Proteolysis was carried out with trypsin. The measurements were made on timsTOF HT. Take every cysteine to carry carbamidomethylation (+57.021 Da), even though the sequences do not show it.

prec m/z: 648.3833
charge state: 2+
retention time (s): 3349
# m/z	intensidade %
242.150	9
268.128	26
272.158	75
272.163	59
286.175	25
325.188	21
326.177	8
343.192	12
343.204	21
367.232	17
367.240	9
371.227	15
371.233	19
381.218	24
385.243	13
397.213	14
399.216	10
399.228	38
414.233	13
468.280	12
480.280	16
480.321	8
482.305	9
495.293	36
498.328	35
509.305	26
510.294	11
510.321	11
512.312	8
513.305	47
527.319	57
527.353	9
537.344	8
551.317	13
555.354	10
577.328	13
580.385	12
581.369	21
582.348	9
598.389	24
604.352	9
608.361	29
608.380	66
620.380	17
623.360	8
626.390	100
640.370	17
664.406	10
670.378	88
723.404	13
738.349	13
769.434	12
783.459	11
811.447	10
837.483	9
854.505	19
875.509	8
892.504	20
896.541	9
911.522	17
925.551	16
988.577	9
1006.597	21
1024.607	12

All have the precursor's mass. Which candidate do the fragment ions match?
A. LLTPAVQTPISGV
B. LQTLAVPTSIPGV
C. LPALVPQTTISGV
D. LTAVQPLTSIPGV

B.

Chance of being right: 99%
Marked peaks: 272.163: y3, 385.243: y4, 670.378: y7, 769.434: y8, 242.150: b2, 343.192: b3, 527.319: b5, 626.390: b6, 911.522: b9, 1024.607: b10, 367.232: y4-H2O, 325.188: b3-H2O, 326.177: b3-NH3, 509.305: b5-H2O, 510.294: b5-NH3, 608.380: b6-H2O, 1006.597: b10-H2O, 286.175: internal-TLA, 399.228: internal-PTSI, 414.233: internal-QTLA